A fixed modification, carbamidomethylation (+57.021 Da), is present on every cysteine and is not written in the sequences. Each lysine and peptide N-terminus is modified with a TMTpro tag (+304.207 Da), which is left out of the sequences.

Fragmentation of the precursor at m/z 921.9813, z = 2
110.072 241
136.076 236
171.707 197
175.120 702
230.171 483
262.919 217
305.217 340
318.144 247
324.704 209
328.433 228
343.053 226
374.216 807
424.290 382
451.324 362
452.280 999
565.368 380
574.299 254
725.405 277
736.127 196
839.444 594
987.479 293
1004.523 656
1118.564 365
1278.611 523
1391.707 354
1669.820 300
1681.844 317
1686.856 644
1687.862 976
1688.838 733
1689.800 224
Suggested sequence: FICNPGYIAEGAAR
Reliability: 0.99
Other contenders: n/a
Formula: C76[13C]7H128N20[15N]2O23S; Precursor error: +3.3 ppm; Explained intensity: 52%; Backbone bonds with an ion: 7 of 13; Taxon: Mus musculus; Residues the ladder does not order: P5-I8, A9-E10, G11-A13
Assigned peaks: 175.120 y1 | 374.216 y4 | 574.299 y6 | 1004.523 y10 | 1118.564 y11 | 1278.611 y12 | 452.280 b1 | 565.368 b2 | 725.405 b3 | 839.444 b4 | 424.290 a1 | 318.144 internal-PGY | 136.076 imm Y | 305.217 whole tag

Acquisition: The origin of the sample is Mus musculus. Recorded for this sample: material: medial prefrontal cortex. The proteins had been digested by trypsin. The data come from Orbitrap Fusion Lumos.